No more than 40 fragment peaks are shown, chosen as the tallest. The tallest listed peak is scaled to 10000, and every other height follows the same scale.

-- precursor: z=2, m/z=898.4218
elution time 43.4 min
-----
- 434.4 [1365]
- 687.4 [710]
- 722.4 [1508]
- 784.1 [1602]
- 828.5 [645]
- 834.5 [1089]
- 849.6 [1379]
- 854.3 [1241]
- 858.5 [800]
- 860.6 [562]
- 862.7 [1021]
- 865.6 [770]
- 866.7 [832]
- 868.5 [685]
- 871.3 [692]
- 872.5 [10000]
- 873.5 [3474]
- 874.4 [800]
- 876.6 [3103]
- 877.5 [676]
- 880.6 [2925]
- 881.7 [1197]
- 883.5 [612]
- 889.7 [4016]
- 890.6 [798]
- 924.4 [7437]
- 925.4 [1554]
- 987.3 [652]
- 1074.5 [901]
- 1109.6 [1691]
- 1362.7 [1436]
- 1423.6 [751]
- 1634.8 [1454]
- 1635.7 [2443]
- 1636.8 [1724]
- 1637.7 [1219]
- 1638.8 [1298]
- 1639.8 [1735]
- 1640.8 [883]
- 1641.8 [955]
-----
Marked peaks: y7 (872.5), b5 (924.4), p-H2O^2 (889.7), y7 13C (873.5), b7 (1109.6), b5 13C (925.4), b3 (722.4), y11 (1362.7), b1 (434.4), y9 (1074.5), b9 (1423.6), y5 (687.4)
Top hit: [TMTpro]-EC[Carbamidomethyl]QSN[Deamidated]GQWQTPR
Confidence in the match: 99%
PTMs: a TMTpro tag on the N-terminus, carbamidomethylation on C2 and deamidation on N5; Calculated mass: 1794.8280 Da; Mass error: +0.6 ppm; Share of listed intensity explained: 51%; Bonds covered: 5 of 11; Precursor neutral mass: 1794.829 Da; Residues the ladder does not order: C2-Q3, S4-N5, G6-Q7, W8-Q9, T10-R12

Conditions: The sample comes from Rattus norvegicus. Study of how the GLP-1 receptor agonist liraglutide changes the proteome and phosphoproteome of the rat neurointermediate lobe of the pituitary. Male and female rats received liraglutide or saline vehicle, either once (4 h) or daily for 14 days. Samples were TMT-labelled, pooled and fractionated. The digest was prepared with trypsin. Acquired on Orbitrap Fusion Lumos with CID. Expect fragment mass errors of up to 0.5 m/z.